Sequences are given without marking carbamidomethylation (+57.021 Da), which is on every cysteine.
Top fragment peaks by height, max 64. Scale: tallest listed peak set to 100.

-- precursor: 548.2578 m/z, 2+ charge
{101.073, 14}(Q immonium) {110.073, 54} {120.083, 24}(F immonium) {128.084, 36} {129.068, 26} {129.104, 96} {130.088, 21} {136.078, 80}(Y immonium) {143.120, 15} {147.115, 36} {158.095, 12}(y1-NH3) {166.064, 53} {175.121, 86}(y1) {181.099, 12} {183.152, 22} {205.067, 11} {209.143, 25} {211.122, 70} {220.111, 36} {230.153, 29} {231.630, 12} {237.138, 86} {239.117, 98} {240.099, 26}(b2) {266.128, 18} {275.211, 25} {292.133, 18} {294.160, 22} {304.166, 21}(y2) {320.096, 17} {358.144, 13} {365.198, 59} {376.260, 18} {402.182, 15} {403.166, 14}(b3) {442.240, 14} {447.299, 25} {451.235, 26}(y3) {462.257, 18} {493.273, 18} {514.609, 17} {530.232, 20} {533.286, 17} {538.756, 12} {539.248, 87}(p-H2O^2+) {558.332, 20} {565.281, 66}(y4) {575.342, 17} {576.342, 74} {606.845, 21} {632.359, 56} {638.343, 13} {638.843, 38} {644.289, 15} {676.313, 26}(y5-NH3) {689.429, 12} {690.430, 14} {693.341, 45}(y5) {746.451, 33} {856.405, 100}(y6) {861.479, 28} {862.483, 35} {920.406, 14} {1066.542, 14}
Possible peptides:
1. (-17.03)-QQYQNFER, probable
Modified residues: cyclisation to pyroglutamate on the N-terminus; Molecular formula: C48H66N14O16; Calculated monoisotopic mass: 1094.4781 Da; Cleavages seen: 6 of 7; Species: Carnobacterium divergens

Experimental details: Experimental condition: material: bacterial cells; medium: meat simulation medium; time: exponential growth phase. Digestion protease: trypsin. The measurements used Q Exactive HF-X as the mass spectrometer and HCD for fragmentation.